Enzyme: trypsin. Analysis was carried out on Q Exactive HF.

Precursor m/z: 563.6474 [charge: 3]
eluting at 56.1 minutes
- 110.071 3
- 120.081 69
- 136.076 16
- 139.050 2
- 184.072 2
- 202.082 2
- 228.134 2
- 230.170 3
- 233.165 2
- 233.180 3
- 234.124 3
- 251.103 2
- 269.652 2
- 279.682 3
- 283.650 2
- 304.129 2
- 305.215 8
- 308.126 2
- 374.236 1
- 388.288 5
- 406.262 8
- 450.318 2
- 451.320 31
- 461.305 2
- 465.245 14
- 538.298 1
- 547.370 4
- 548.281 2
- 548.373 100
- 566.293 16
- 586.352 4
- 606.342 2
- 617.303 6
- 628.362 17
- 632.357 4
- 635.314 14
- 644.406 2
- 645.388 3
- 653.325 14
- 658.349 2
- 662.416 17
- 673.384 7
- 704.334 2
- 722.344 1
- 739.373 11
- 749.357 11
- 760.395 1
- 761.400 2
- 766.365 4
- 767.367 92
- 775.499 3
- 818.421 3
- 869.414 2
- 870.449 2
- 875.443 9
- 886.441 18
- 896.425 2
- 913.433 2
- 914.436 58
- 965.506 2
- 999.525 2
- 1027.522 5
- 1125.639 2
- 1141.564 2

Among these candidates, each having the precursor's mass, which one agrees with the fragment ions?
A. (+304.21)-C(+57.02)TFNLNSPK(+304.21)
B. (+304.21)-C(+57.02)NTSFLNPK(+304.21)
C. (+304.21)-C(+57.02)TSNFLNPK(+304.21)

C fits best. Matched b and y fragment ions: 5 for A, 9 for B and 11 for C.

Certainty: near certain, 99%
What each peak is:
y_1 451.320
y_2 548.373
y_3 662.416
y_4 775.499
b_1 465.245
b_2 566.293
b_3 653.325
b_4 767.367
b_5 914.436
b_6 1027.522
b_7 1141.564
y_3-H2O 644.406
y_3-NH3 645.388
b_2-H2O 548.281
b_3-H2O 635.314
b_4-H2O 749.357
b_5-H2O 896.425
a_2 538.298
a_4 739.373
a_5 886.441
a_6 999.525
internal SN-H2O 184.072
internal SN 202.082
internal LN 228.134
immonium F 120.081
whole tag 305.215